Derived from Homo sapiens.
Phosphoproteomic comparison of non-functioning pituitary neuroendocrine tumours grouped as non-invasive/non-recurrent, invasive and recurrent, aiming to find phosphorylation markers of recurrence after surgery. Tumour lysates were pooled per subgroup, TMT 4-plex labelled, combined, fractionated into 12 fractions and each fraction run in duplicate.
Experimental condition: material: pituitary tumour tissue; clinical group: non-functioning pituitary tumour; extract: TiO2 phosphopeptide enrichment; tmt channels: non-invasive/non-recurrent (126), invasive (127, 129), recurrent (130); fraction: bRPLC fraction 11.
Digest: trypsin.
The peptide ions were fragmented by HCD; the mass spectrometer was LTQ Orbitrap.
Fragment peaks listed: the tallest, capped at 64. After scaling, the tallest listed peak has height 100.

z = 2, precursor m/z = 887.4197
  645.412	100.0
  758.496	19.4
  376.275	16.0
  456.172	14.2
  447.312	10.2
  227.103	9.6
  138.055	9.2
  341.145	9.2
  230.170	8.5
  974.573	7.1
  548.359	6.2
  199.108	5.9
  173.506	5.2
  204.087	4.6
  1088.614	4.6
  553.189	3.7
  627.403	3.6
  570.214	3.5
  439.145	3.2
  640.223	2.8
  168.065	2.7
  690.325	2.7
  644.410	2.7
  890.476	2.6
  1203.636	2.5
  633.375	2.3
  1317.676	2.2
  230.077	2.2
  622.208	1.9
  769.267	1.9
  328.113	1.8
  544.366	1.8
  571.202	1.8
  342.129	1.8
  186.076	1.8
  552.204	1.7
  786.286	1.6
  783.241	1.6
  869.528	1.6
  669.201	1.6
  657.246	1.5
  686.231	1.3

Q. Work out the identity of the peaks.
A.
376.275,y1 +K(+229.16)
447.312,y2 +A
548.359,y3 +T
645.412,y4 +P
758.496,y5 +L
974.573,y7 +SE
1088.614,y8 +N
1203.636,y9 +D
1317.676,y10 +N
328.113,b3 +DDP
571.202,b5 +EN
686.231,b6 +D
627.403,y4-H2O
869.528,y6-H2O
439.145,b4-H2O
553.189,b5-H2O
669.201,b6-NH3
783.241,b7-NH3
199.108,internal PT
227.103,internal PE
230.077,internal ND
341.145,internal PEN
342.129,internal DPE
456.172,internal DPEN
570.214,internal PENDN
657.246,internal PENDNS
230.170,tag ion

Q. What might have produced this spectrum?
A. DDPENDNSELPTAK(+229.16) (prob. 99%)

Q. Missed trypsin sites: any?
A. No missed cleavages.

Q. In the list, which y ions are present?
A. y1, y2, y3, y4, y5, y7, y8, y9 and y10.

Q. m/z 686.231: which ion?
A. m/z 686.231 represents b6, namely the first 6 residues (DDPEND), charge 1+.

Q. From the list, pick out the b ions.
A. b3, b5 and b6.